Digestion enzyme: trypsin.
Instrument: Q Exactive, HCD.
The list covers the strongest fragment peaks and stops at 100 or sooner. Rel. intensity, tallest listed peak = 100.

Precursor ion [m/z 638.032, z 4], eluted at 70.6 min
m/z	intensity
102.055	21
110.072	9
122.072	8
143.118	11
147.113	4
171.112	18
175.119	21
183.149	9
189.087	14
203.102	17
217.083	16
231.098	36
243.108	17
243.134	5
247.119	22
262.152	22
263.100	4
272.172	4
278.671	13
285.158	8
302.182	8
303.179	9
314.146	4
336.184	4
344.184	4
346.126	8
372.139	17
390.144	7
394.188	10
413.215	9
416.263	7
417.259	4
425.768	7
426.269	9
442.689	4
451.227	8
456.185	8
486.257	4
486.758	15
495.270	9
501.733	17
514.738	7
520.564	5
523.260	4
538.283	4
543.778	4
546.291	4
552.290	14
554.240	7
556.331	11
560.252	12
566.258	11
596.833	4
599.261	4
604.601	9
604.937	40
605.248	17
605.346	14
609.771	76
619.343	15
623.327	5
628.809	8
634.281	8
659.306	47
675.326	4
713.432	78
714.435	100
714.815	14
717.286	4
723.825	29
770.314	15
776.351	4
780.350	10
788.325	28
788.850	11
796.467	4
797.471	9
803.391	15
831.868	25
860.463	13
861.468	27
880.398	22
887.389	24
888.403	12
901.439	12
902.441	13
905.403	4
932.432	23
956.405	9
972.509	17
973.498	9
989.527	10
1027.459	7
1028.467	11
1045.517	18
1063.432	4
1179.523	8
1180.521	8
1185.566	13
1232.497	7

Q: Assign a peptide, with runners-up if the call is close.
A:
#1 SEFHESAVSEEVSESEDDQRPR	0.99

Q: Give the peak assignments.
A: E immonium = 102.055, H immonium = 110.072, y1 = 175.119, a2 = 189.087, b2 = 217.083, y2 = 272.172, y4++ = 278.671, y5++ = 336.184, internal SEE = 346.126, y8++ = 501.733, y4 = 556.331, y9++ = 566.258, y10++ = 609.771, y11++ = 659.306, y12-H2O++ = 714.815, b6 = 717.286, y12++ = 723.825, b7-H2O = 770.314, b7 = 788.325, y14++ = 831.868, b8 = 887.389, b9-H2O = 956.405, b11 = 1232.497

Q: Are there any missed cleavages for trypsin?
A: None were missed.

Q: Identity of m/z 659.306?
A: The ion y11++ accounts for m/z 659.306: the last 11 residues (VSESEDDQRPR), charge 2+.